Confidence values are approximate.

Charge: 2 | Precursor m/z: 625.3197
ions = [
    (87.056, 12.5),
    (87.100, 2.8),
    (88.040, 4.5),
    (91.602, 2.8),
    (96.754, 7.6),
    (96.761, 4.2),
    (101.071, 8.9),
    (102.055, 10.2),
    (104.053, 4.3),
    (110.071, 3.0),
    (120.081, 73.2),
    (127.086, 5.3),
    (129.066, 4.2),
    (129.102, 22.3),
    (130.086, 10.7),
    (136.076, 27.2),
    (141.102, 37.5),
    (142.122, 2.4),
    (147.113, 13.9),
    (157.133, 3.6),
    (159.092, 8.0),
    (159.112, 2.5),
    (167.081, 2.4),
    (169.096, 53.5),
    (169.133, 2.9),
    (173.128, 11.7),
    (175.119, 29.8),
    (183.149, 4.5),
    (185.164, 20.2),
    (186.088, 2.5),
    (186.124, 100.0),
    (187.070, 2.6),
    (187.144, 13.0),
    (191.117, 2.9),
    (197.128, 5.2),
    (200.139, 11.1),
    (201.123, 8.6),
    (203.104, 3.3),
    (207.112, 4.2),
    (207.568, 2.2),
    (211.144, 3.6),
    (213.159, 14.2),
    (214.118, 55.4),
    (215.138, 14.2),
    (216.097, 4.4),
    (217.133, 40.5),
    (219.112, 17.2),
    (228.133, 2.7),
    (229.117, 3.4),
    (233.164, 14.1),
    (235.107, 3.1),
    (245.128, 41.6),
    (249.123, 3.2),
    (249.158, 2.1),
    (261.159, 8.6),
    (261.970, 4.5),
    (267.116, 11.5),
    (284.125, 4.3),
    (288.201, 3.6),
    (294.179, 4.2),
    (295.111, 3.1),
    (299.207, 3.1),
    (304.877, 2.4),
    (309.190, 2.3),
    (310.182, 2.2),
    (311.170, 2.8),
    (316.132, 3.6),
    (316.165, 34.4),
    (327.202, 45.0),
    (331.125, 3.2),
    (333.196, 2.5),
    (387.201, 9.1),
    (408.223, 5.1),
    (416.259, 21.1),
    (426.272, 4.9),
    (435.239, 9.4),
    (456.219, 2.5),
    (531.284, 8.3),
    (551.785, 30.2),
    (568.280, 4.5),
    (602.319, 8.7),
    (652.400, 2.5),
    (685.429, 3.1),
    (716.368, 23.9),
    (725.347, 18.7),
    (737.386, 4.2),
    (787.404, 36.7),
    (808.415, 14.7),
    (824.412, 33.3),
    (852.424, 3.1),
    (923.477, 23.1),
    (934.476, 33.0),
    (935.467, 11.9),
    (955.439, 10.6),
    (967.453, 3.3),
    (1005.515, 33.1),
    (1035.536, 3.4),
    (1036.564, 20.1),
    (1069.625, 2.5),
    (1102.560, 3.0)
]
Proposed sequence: FPAFANADIQR
Assignment confidence: 0.99
Chemical formula: C57H84N16O16; Calculated monoisotopic mass: 1248.6251 Da; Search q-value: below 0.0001; Protein: Dimethylglycine dehydrogenase (TRIADDRAFT_54121, B3RR61); Location: 378-388
Fragment ions: 87.056 immonium N, 88.040 immonium D, 101.071 immonium Q, 120.081 immonium F, 175.119 y1, 217.133 a2, 245.128 b2, 316.165 b3, 387.201 int PAFA, 416.259 y3, 531.284 y4, 551.785 y10(2+), 602.319 y5, 716.368 y6, 787.404 y7, 934.476 y8, 1005.515 y9, 1102.560 y10
Further peaks fit a co-eluting peptide: NVLVVTTDNFK, charge 2, m/z 625.34; its peaks: 147.113 y1, 214.118 b2, 294.179 y2, 327.202 b3, 408.223 y3, 426.272 b4, 725.347 y6, 824.412 y7, 923.477 y8, 1036.564 y9

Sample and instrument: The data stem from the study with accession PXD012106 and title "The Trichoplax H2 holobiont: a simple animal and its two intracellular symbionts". Source organism: Trichoplax sp. H2. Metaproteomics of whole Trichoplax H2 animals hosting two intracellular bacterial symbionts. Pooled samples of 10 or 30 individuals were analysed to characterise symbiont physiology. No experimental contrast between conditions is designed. Sample details: material: whole animals. Proteolysis: trypsin. The mass spectrometer used was Q Exactive, with HCD as the fragmentation method.